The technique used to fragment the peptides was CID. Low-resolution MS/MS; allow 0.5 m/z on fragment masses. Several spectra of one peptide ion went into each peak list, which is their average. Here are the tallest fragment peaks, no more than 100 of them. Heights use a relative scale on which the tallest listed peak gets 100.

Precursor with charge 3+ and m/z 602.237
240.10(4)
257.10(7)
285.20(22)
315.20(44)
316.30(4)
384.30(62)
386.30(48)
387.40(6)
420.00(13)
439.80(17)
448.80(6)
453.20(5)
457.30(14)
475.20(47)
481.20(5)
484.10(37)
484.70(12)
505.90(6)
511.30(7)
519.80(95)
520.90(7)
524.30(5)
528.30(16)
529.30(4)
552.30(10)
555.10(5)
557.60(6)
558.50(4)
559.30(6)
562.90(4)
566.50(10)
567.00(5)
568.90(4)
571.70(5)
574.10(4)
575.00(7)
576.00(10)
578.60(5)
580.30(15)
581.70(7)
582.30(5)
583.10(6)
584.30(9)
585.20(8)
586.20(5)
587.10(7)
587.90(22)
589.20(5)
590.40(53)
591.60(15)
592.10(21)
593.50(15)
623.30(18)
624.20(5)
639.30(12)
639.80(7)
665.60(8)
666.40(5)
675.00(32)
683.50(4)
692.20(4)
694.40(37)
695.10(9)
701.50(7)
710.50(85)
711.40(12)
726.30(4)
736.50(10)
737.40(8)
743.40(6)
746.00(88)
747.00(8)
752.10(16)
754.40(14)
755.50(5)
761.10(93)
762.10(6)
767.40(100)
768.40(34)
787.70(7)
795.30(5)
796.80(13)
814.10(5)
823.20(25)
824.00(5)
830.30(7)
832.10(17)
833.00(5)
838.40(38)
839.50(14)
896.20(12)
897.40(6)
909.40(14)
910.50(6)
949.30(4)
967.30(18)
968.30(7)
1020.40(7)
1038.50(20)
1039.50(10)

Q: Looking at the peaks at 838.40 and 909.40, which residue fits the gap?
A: That is a gap of 71.00, so it matches alanine (A) (residue mass 71.04).

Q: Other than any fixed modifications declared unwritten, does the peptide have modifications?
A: Yes, this peptide carries cyclisation to pyroglutamate on E1 and oxidation on M7.

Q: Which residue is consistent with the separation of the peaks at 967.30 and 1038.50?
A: The spacing of 71.20 matches alanine (A), whose residue mass is 71.04.

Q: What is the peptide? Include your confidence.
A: E[-18.0106]ESEEYM[+15.9949]AAADEYNR (0.99)

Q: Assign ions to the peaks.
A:
mz,ion
384.30,y6++
420.00,y7++
439.80,b7-H2O++
457.30,b4
475.20,b8-H2O++
484.10,b8++
519.80,b9++
675.00,y11++
767.40,y6
768.40,y6 isotope
838.40,y7
839.50,y7 isotope
896.20,b7
909.40,y8
910.50,y8 isotope
967.30,b8
968.30,b8 isotope
1038.50,b9
1039.50,b9 isotope

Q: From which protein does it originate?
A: Occludin (Ocln, Q6P6T5), residues 470 to 484.